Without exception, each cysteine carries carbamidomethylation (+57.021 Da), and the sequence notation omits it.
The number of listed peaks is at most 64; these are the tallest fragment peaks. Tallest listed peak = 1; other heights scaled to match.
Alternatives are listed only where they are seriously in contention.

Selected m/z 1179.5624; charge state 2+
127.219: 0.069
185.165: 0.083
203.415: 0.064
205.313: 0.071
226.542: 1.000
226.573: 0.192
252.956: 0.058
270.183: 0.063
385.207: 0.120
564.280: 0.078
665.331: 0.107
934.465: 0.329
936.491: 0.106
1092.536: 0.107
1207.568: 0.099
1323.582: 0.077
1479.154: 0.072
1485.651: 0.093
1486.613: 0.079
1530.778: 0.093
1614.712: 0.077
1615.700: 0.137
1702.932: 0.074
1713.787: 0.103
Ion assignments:
564.280,y5
665.331,y6 +T
934.465,y9 +PAT
1092.536,y11 +GT
1207.568,y12 +D
1485.651,y14 +YD
1614.712,y15 +E
1713.787,y16 +V
185.165,a2
270.183,int. GLV
385.207,int. DGLV
Leading candidate: VLFDGLVEYDDGTPATTSQMAK (confidence 0.90)
Mods: none | Chemical formula: C103H160N24O37S | Theoretical neutral mass: 2357.1097 Da | Share of listed intensity explained: 38% | Backbone bonds with an ion: 8 of 21 | Observed mass: 2357.110 Da | Order not shown by the fragments: V1-L6, Y9-D10, G12-T13, P14-T16, S18-K22

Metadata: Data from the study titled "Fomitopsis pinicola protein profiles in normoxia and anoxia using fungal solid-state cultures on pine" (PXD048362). Species sampled: Fomitopsis pinicola. Digestion enzyme: trypsin. The instrument used was Orbitrap Exploris 480.